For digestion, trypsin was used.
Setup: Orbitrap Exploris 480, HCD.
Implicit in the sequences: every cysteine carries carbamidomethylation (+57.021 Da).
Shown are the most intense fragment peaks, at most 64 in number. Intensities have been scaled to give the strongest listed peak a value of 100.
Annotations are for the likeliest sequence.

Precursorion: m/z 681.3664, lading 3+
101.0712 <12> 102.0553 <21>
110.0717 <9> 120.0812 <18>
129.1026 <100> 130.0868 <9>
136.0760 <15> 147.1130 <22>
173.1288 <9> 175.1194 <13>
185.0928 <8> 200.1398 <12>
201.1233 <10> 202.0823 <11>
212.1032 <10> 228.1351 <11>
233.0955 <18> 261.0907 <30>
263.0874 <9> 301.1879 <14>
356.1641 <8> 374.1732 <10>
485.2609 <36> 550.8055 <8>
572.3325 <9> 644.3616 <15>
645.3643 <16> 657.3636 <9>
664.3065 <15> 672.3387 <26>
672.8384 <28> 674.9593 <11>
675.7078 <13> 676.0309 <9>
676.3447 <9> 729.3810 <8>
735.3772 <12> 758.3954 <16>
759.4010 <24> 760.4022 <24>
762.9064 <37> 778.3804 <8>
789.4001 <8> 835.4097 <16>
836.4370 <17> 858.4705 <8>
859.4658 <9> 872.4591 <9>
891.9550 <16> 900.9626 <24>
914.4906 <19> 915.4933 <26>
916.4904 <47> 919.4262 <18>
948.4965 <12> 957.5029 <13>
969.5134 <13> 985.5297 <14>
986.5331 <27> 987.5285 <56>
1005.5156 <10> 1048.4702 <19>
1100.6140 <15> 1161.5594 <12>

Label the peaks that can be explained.
* 147.11 = y1 +K
* 657.36 = y11^2+
* 762.91 = y13^2+ +PN
* 836.44 = y14^2+ +F
* 900.96 = y15^2+ +E
* 957.50 = y16^2+ +I
* 835.41 = b14^2+
* 891.96 = b15^2+ +I
* 948.50 = b16^2+ +L
* 129.10 = y1-H2O
* 130.09 = y1-NH3
* 102.06 = imm E
* 120.08 = imm F

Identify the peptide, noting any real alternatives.
KIEFPNPNEESRLDILK
Match probability: 99%
Likely interfering peptide: EMIAGVNPCVIR/2 at m/z 679.85, with y1 175.12, b2 261.09, b3 374.17, y6 758.40, y8 914.49, y9 985.53